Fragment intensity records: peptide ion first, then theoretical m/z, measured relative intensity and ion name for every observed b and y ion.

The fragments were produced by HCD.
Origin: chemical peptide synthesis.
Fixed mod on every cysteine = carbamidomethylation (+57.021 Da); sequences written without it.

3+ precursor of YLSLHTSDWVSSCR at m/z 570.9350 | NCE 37
#1 m/z = 175.119; rel = 11; id = y1
#2 m/z = 277.155; rel = 6; id = b2
#3 m/z = 335.150; rel = 5; id = y2
#4 m/z = 364.187; rel = 2; id = b3
#5 m/z = 422.182; rel = 14; id = y3
#6 m/z = 509.214; rel = 100; id = y4
#7 m/z = 608.282; rel = 24; id = y5
#8 m/z = 614.330; rel = 5; id = b5
#9 m/z = 617.767; rel = 7; id = y10++
#10 m/z = 715.377; rel = 3; id = b6
#11 m/z = 717.825; rel = 2; id = y12++
#12 m/z = 794.361; rel = 12; id = y6
#13 m/z = 909.388; rel = 4; id = y7
#14 m/z = 917.436; rel = 12; id = b8
#15 m/z = 996.420; rel = 11; id = y8
#16 m/z = 1097.468; rel = 14; id = y9
#17 m/z = 1103.516; rel = 3; id = b9
#18 m/z = 1234.527; rel = 2; id = y10

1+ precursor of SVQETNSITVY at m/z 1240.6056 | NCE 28
#1 m/z = 187.108; rel = 10; id = b2
#2 m/z = 315.166; rel = 47; id = b3
#3 m/z = 382.197; rel = 4; id = y3
#4 m/z = 444.209; rel = 57; id = b4
#5 m/z = 545.257; rel = 62; id = b5
#6 m/z = 659.299; rel = 37; id = b6
#7 m/z = 746.332; rel = 100; id = b7
#8 m/z = 859.416; rel = 35; id = b8
#9 m/z = 960.463; rel = 28; id = b9
#10 m/z = 1059.532; rel = 12; id = b10

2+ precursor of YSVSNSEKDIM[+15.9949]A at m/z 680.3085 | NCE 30
#1 m/z = 237.090; rel = 51; id = y2
#2 m/z = 251.103; rel = 58; id = b2
#3 m/z = 350.171; rel = 9; id = b3
#4 m/z = 437.203; rel = 6; id = b4
#5 m/z = 505.727; rel = 9; id = y9++
#6 m/z = 593.296; rel = 14; id = y5
#7 m/z = 722.339; rel = 11; id = y6
#8 m/z = 809.371; rel = 29; id = y7
#9 m/z = 923.414; rel = 31; id = y8
#10 m/z = 1010.443; rel = 100; id = b9
#11 m/z = 1109.514; rel = 23; id = y10
#12 m/z = 1123.527; rel = 23; id = b10
#13 m/z = 1196.546; rel = 11; id = y11

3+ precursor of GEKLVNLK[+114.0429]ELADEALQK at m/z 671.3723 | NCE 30
#1 m/z = 147.113; rel = 16; id = y1
#2 m/z = 187.071; rel = 10; id = b2
#3 m/z = 275.171; rel = 20; id = y2
#4 m/z = 315.166; rel = 13; id = b3
#5 m/z = 387.703; rel = 1; id = y7++
#6 m/z = 388.255; rel = 14; id = y3
#7 m/z = 428.250; rel = 37; id = b4
#8 m/z = 444.245; rel = 3; id = y8++
#9 m/z = 459.293; rel = 17; id = y4
#10 m/z = 498.795; rel = 9; id = b8++
#11 m/z = 527.319; rel = 44; id = b5
#12 m/z = 563.317; rel = 9; id = b9++
#13 m/z = 588.335; rel = 22; id = y5
#14 m/z = 619.859; rel = 5; id = b10++
#15 m/z = 629.836; rel = 24; id = y10++
#16 m/z = 641.362; rel = 20; id = b6
#17 m/z = 655.377; rel = 6; id = b11++
#18 m/z = 686.378; rel = 15; id = y11++
#19 m/z = 703.362; rel = 51; id = y6
#20 m/z = 712.891; rel = 3; id = b12++
#21 m/z = 743.399; rel = 13; id = y12++
#22 m/z = 754.446; rel = 33; id = b7
#23 m/z = 774.399; rel = 100; id = y7
#24 m/z = 777.412; rel = 3; id = b13++
#25 m/z = 792.933; rel = 10; id = y13++
#26 m/z = 812.931; rel = 5; id = b14++
#27 m/z = 849.475; rel = 6; id = y14++
#28 m/z = 869.473; rel = 4; id = b15++
#29 m/z = 887.483; rel = 55; id = y8
#30 m/z = 913.523; rel = 10; id = y15++
#31 m/z = 996.584; rel = 7; id = b8
#32 m/z = 1016.526; rel = 59; id = y9
#33 m/z = 1125.626; rel = 7; id = b9
#34 m/z = 1238.710; rel = 1; id = b10
#35 m/z = 1258.664; rel = 5; id = y10

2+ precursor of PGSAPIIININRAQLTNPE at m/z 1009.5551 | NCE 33
#1 m/z = 148.060; rel = 10; id = y1
#2 m/z = 155.081; rel = 18; id = b2
#3 m/z = 242.114; rel = 41; id = b3
#4 m/z = 245.113; rel = 100; id = y2
#5 m/z = 313.151; rel = 38; id = b4
#6 m/z = 359.156; rel = 8; id = y3
#7 m/z = 410.203; rel = 14; id = b5
#8 m/z = 523.287; rel = 20; id = b6
#9 m/z = 636.372; rel = 14; id = b7
#10 m/z = 779.957; rel = 5; id = b15++
#11 m/z = 1042.528; rel = 12; id = y9
#12 m/z = 1155.612; rel = 6; id = y10
#13 m/z = 1246.727; rel = 6; id = b12
#14 m/z = 1269.655; rel = 22; id = y11
#15 m/z = 1382.739; rel = 32; id = y12
#16 m/z = 1495.823; rel = 19; id = y13
#17 m/z = 1608.907; rel = 6; id = y14
#18 m/z = 1705.960; rel = 26; id = y15
#19 m/z = 1773.997; rel = 5; id = b17

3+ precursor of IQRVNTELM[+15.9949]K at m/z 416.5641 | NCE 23
#1 m/z = 147.113; rel = 2; id = y1
#2 m/z = 199.629; rel = 1; id = b3++
#3 m/z = 242.150; rel = 3; id = b2
#4 m/z = 249.163; rel = 1; id = b4++
#5 m/z = 294.148; rel = 2; id = y2
#6 m/z = 306.185; rel = 4; id = b5++
#7 m/z = 319.165; rel = 2; id = y5++
#8 m/z = 356.709; rel = 2; id = b6++
#9 m/z = 398.251; rel = 1; id = b3
#10 m/z = 407.232; rel = 9; id = y3
#11 m/z = 421.230; rel = 2; id = b7++
#12 m/z = 497.319; rel = 2; id = b4
#13 m/z = 503.771; rel = 24; id = y8++
#14 m/z = 551.290; rel = 1; id = b9++
#15 m/z = 567.800; rel = 100; id = y9++
#16 m/z = 611.362; rel = 3; id = b5
#17 m/z = 637.323; rel = 5; id = y5
#18 m/z = 751.365; rel = 2; id = y6
#19 m/z = 841.453; rel = 3; id = b7

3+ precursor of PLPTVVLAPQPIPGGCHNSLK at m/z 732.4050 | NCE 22
#1 m/z = 147.113; rel = 1; id = y1
#2 m/z = 211.144; rel = 22; id = b2
#3 m/z = 409.245; rel = 2; id = b4
#4 m/z = 485.232; rel = 49; id = y9++
#5 m/z = 508.313; rel = 8; id = b5
#6 m/z = 590.301; rel = 14; id = y11++
#7 m/z = 607.381; rel = 11; id = b6
#8 m/z = 702.856; rel = 42; id = y13++
#9 m/z = 720.465; rel = 17; id = b7
#10 m/z = 738.375; rel = 26; id = y14++
#11 m/z = 791.503; rel = 29; id = b8
#12 m/z = 794.917; rel = 16; id = y15++
#13 m/z = 844.451; rel = 24; id = y16++
#14 m/z = 893.985; rel = 8; id = y17++
#15 m/z = 944.509; rel = 5; id = y18++
#16 m/z = 969.457; rel = 100; id = y9
#17 m/z = 993.035; rel = 62; id = y19++
#18 m/z = 1016.614; rel = 32; id = b10
#19 m/z = 1179.594; rel = 16; id = y11
#20 m/z = 1226.751; rel = 7; id = b12
#21 m/z = 1404.705; rel = 2; id = y13

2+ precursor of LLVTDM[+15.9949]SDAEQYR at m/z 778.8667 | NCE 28
#1 m/z = 175.119; rel = 6; id = y1
#2 m/z = 227.175; rel = 100; id = b2
#3 m/z = 326.244; rel = 16; id = b3
#4 m/z = 338.182; rel = 10; id = y2
#5 m/z = 427.292; rel = 6; id = b4
#6 m/z = 466.241; rel = 12; id = y3
#7 m/z = 508.211; rel = 5; id = y8++
#8 m/z = 542.318; rel = 4; id = b5
#9 m/z = 565.725; rel = 7; id = y9++
#10 m/z = 595.283; rel = 9; id = y4
#11 m/z = 616.248; rel = 18; id = y10++
#12 m/z = 665.783; rel = 29; id = y11++
#13 m/z = 689.354; rel = 2; id = b6
#14 m/z = 722.325; rel = 5; id = y12++
#15 m/z = 781.348; rel = 11; id = y6
#16 m/z = 868.380; rel = 21; id = y7
#17 m/z = 1015.415; rel = 13; id = y8
#18 m/z = 1130.442; rel = 21; id = y9
#19 m/z = 1231.490; rel = 45; id = y10
#20 m/z = 1330.558; rel = 16; id = y11

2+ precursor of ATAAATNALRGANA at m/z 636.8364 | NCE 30
#1 m/z = 173.092; rel = 16; id = b2
#2 m/z = 204.098; rel = 18; id = y2
#3 m/z = 244.129; rel = 43; id = b3
#4 m/z = 315.166; rel = 29; id = b4
#5 m/z = 332.156; rel = 5; id = y4
#6 m/z = 386.203; rel = 15; id = b5
#7 m/z = 488.258; rel = 28; id = y5
#8 m/z = 592.313; rel = 18; id = b13++
#9 m/z = 601.342; rel = 29; id = y6
#10 m/z = 672.379; rel = 26; id = y7
#11 m/z = 786.422; rel = 52; id = y8
#12 m/z = 887.469; rel = 100; id = y9
#13 m/z = 941.516; rel = 22; id = b10
#14 m/z = 958.506; rel = 77; id = y10
#15 m/z = 1029.544; rel = 25; id = y11

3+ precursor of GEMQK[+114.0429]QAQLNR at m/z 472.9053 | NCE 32
#1 m/z = 175.119; rel = 18; id = y1
#2 m/z = 187.071; rel = 51; id = b2
#3 m/z = 289.162; rel = 31; id = y2
#4 m/z = 318.112; rel = 7; id = b3
#5 m/z = 344.658; rel = 5; id = b5++
#6 m/z = 402.246; rel = 76; id = y3
#7 m/z = 446.170; rel = 4; id = b4
#8 m/z = 486.273; rel = 15; id = y7++
#9 m/z = 530.305; rel = 76; id = y4
#10 m/z = 550.302; rel = 14; id = y8++
#11 m/z = 601.342; rel = 100; id = y5
#12 m/z = 615.822; rel = 8; id = y9++
#13 m/z = 621.798; rel = 2; id = b10++
#14 m/z = 688.308; rel = 7; id = b5
#15 m/z = 729.400; rel = 52; id = y6
#16 m/z = 816.367; rel = 3; id = b6
#17 m/z = 887.404; rel = 3; id = b7
#18 m/z = 971.538; rel = 22; id = y7